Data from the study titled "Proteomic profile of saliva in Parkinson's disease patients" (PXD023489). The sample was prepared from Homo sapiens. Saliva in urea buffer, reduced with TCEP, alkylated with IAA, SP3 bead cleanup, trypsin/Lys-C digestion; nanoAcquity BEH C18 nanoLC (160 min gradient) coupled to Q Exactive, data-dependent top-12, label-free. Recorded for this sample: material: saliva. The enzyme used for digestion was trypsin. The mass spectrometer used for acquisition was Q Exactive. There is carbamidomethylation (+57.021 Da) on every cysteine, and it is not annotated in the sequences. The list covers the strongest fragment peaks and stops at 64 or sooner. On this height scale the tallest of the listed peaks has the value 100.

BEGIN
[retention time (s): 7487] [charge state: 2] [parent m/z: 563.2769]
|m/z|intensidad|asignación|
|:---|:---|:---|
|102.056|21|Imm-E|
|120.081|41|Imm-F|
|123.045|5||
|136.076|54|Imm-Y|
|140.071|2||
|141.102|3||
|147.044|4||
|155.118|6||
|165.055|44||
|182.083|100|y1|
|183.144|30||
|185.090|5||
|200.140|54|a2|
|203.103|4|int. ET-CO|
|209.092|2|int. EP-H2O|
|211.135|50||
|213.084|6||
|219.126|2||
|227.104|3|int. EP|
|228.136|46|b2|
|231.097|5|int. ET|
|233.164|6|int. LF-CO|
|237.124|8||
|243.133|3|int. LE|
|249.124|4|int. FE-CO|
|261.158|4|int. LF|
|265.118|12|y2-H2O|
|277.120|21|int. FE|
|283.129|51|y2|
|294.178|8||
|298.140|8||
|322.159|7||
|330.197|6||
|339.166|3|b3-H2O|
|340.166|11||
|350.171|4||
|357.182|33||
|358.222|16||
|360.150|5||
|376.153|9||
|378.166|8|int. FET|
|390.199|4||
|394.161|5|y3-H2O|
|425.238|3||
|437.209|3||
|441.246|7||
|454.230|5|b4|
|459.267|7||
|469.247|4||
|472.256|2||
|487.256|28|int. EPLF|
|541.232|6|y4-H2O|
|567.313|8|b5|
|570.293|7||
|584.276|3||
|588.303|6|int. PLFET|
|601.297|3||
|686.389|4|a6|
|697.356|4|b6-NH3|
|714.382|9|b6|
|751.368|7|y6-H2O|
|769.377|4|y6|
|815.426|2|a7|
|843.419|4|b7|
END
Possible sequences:
1. NLEPLFETY (prob. 99%)
Mods: none | Precursor mass error: +0.2 ppm | Intensity explained: 63% | Backbone bonds with an ion: 7 of 8 | Organism: Homo sapiens | Neutral mass: 1124.539 Da | Specificity: one end was not made by the enzyme | Residues whose order the peaks leave open: N1-L2